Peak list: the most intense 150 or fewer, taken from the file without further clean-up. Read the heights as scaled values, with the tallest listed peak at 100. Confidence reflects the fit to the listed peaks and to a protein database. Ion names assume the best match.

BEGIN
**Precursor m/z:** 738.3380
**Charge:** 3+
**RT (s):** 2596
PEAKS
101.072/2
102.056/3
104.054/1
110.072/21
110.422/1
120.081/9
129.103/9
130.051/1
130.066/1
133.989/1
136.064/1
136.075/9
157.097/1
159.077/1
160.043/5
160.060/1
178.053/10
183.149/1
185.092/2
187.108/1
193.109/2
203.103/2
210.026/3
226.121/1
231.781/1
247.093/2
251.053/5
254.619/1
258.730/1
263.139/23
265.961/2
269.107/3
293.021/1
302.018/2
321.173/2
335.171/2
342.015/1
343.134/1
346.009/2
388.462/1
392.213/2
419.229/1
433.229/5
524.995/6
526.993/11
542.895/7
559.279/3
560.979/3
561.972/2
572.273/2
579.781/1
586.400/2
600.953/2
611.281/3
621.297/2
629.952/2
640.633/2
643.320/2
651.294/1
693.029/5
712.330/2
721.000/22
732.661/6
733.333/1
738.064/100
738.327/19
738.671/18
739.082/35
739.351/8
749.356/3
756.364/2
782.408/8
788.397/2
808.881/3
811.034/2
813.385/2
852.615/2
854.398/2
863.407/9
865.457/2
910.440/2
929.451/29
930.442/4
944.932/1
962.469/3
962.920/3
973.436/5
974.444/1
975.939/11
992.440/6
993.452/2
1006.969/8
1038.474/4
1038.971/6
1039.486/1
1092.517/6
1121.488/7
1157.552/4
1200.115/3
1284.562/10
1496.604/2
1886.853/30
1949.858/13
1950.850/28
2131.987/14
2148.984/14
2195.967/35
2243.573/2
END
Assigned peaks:
263.139: y2 +PF
749.356: y6
863.407: y7 +N
992.440: y8 +E
1121.488: y9 +E
1284.562: y10 +Y
1038.474: y16++
269.107: b2 +HM
572.273: b4 +RF
335.171: b5++ +P
782.408: b6 +L
929.451: b7 +M(+15.99)
1092.517: b8 +Y
611.281: b9++ +E
854.398: b13++
1950.850: b15 +EN
975.939: b15++
865.457: b7-CH4SO
1157.552: b9-CH4SO
1886.853: b15-CH4SO
732.661: precursor-NH3+++
102.056: immonium E
104.054: immonium M
110.072: immonium H
120.081: immonium F
136.075: immonium Y
993.452: y8 13C
1038.971: y16++ 13C
Likeliest peptide: HMRFPLM(+15.99)YEENSRENPF, confident, 99%
Molecular formula: C97H141N27O29S2; Calculated mass: 2211.9830 Da; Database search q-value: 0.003; From protein: Secretogranin-2 (Scg2, Q03517); Protein's organism: Mus musculus; Observed mass: 2211.992 Da

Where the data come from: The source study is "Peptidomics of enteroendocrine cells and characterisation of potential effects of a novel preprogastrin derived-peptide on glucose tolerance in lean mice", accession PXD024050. Sample source (organism): Mus musculus. Measurement was carried out with no protease digestion. What were the spectra measured on? Q Exactive.